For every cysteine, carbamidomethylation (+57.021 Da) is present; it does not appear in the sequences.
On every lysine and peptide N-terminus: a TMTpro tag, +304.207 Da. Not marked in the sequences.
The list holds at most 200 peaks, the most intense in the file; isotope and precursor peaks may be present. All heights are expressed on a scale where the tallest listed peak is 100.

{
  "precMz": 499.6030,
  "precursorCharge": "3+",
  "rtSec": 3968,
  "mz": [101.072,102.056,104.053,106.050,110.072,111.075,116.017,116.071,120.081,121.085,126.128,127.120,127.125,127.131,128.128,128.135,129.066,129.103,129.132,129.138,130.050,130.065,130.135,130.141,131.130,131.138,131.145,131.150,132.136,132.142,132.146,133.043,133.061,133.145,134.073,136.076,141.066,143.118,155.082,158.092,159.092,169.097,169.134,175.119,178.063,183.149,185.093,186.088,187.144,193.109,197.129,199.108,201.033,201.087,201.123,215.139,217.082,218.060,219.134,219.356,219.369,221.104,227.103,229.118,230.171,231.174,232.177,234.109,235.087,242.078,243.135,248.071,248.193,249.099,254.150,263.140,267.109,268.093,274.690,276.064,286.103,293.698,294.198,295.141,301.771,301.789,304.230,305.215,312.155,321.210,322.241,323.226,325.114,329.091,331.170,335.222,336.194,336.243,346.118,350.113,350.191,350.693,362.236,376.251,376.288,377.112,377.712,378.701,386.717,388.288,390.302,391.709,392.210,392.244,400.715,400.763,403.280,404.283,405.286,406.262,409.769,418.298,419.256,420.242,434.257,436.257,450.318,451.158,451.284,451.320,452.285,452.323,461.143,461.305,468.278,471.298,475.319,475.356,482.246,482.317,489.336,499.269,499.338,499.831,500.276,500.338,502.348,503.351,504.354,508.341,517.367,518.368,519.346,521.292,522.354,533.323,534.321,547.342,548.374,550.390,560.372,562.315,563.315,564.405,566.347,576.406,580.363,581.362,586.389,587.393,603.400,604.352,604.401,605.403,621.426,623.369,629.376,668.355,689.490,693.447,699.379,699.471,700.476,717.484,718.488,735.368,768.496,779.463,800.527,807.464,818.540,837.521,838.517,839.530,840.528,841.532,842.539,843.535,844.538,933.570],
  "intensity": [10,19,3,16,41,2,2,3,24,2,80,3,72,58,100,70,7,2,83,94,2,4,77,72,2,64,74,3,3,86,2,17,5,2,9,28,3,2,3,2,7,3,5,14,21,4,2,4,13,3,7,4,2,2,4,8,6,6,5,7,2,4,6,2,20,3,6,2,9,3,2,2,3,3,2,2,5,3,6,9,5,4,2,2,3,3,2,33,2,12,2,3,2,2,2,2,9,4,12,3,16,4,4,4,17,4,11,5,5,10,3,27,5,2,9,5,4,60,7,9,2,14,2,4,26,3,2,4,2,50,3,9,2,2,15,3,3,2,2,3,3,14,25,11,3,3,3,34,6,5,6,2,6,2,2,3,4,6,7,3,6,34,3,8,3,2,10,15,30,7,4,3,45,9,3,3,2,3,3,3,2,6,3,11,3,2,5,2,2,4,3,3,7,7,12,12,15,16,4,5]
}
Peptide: VVTITDCGQLS, probability 99%
Modified residues: only the fixed ones
Formula: C57[13C]7H110N14[15N]2O22S
Share of listed intensity explained: 56%
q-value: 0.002
Species: Arabidopsis thaliana
Annotation: 106.05: y1 +S; 219.13: y2 +L; 404.28: b1 +V; 503.35: b2 +V; 604.40: b3 +T; 717.48: b4 +I; 818.54: b5 +T; 201.12: y2-H2O; 586.39: b3-H2O; 699.47: b4-H2O; 800.53: b5-H2O; 376.29: a1; 475.36: a2; 576.41: a3; 689.49: a4; 346.12: internal CGQ; 377.11: internal TDC; 461.14: internal DCGQ; 101.07: immonium Q; 133.04: immonium C(cam); 305.22: cleaved tag; 126.13: reporter ion; 127.12: reporter ion; 127.13: reporter ion; 127.13: reporter ion; 128.13: reporter ion; 128.14: reporter ion; 129.13: reporter ion; 129.14: reporter ion; 130.14: reporter ion; 130.14: reporter ion; 131.14: reporter ion; 131.15: reporter ion; 131.15: reporter ion; 132.14: reporter ion; 132.14: reporter ion; 132.15: reporter ion; 133.15: reporter ion; 405.29: b1 iso1; 504.35: b2 iso1; 587.39: b3-H2O iso1; 605.40: b3 iso1; 700.48: b4-H2O iso1; 718.49: b4 iso1

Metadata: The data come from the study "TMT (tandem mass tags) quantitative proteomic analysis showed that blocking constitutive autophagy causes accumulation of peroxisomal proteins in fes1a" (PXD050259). Biological source: Arabidopsis thaliana. Conditions of this sample: material: seedlings; medium: MS solid medium. Peptides were generated by digestion with trypsin. Spectra from Q Exactive HF, fragmentation method HCD.